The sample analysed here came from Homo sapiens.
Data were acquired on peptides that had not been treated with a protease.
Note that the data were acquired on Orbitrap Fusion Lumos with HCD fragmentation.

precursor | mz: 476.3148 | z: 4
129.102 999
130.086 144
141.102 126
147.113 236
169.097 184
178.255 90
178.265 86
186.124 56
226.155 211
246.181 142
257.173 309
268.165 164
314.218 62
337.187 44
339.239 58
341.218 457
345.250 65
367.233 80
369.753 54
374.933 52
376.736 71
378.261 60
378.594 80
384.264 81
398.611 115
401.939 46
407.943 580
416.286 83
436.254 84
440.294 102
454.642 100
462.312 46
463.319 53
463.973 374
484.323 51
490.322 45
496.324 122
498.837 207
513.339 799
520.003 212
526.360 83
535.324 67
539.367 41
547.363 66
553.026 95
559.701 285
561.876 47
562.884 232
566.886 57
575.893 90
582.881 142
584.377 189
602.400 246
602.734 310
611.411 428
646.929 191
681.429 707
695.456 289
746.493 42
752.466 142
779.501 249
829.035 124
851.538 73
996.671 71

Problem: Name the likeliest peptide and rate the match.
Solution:
1. PKGKKAKGKKVAPAPAVVK (confidence 99%)

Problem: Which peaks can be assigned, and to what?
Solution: 129.102 [y1-H2O]; 513.339 [y5]; 681.429 [y7]; 407.943 [b12^3]; 341.218 [y7^2]; 611.411 [b12^2]; 463.973 [b14^3]; 602.734 [y18^3 M+1]; 257.173 [y5^2]; 695.456 [b14^2]; 559.701 [y17^3]; 779.501 [b16^2]; 602.400 [y18^3]; 147.113 [y1]; 520.003 [b16^3]; 226.155 [b2]; 646.929 [y13^2]; 584.377 [y6]; 169.097 [int(AP)]; 268.165 [int(VAP)]; 130.086 [y1-NH3]; 582.881 [y12^2]; 752.466 [y8]; 246.181 [y2]; 141.102 [int(AP-CO)]; 829.035 [b17^2]; 496.324 [b15^3]; 440.294 [b13^3]; 553.026 [b17^3]; 575.893 [b11^2]; 436.254 [int(PAPAV)]; 416.286 [y4]; 526.360 [b10^2]; 384.264 [b11^3]; 367.233 [int(PAVV)]; 851.538 [y9]; 376.736 [y8^2]; 535.324 [int(PAPAVV)]; 345.250 [y3]; 314.218 [int(KGK)]; 566.886 [b11-H2O^2]; 186.124 [int(KG)]; 369.753 [b7^2]; 462.312 [b9^2]; 490.322 [y10^2]; 337.187 [int(APAP)]; 746.493 [y15^2]; 539.367 [b5]

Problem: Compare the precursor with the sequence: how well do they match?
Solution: Error -0.1 ppm vs. calculated m/z 476.3148.